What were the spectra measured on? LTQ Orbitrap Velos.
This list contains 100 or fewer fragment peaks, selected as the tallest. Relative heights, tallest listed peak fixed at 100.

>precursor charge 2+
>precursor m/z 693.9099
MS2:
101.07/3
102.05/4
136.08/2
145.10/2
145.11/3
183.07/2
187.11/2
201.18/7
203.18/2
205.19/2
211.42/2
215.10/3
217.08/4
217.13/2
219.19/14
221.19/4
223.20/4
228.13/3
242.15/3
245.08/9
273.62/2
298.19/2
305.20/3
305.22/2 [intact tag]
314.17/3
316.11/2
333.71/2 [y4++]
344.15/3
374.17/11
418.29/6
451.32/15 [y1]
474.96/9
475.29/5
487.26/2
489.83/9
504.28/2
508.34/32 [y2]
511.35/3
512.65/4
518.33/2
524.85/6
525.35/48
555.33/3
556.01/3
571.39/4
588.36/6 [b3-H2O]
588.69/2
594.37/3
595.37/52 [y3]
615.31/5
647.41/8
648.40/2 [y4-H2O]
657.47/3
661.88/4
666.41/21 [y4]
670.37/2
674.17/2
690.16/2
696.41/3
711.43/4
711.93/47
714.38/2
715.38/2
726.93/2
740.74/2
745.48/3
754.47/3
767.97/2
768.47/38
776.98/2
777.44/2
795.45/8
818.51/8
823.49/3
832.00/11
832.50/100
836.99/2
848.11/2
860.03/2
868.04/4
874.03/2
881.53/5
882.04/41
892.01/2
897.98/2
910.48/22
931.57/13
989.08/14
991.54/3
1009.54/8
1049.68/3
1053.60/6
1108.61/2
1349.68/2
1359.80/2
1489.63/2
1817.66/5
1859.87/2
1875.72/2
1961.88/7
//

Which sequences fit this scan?
1. (+304.21)-SLTDASGK(+304.21) (0.98)

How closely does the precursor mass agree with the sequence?
Using the theoretical m/z of 693.9061, one obtains an error of +5.5 ppm.